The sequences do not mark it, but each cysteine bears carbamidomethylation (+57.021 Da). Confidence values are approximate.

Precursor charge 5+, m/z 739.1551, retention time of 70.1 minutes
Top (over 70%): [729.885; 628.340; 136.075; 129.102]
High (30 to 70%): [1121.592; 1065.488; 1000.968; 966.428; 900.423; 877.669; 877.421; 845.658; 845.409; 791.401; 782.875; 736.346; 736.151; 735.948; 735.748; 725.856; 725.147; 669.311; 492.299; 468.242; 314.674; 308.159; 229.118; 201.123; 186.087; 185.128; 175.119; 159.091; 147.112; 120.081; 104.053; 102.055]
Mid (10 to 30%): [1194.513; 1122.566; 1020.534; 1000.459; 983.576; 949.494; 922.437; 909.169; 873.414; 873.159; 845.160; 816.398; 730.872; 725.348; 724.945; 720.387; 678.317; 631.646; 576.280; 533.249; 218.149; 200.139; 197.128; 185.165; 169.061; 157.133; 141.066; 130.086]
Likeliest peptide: ANEDELKRLDEELEDAEKNLGESEIRDAMMAK
Chance of being right: 90%
Error: +1.0 ppm
Bond coverage: 11 of 31
Organism: Homo sapiens
Neutral mass: 3690.739 Da
Residues the ladder does not order: E3-D15, A16-E17, G21-E22, S23-E24, I25-M30
Fragment ions: 147.112 y1, 218.149 y2, 468.242 y8++, 576.280 y10++, 669.311 y12++, 725.856 y13++, 782.875 y14++, 631.646 y17+++, 724.945 y31^5, 186.087 b2, 900.423 b15++, 1000.459 b17++, 129.102 y1-H2O, 130.086 y1-NH3, 200.139 y2-H2O, 201.123 y2-NH3, 169.061 b2-NH3, 735.748 precursor-NH3^5, 102.055 immonium E, 104.053 immonium M, 725.147 y31^5 13C, 725.348 y31^5 13C2, 735.948 precursor-NH3^5 13C, 736.151 precursor-NH3^5 13C2, 736.346 precursor-NH3^5 13C3, 1000.968 b17++ 13C

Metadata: The material is from Homo sapiens. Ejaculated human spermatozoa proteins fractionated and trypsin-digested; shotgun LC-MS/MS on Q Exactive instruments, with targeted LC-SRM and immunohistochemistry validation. Sample details: material: ejaculated spermatozoa. Protein digestion was performed with trypsin. Fragmentation method: HCD.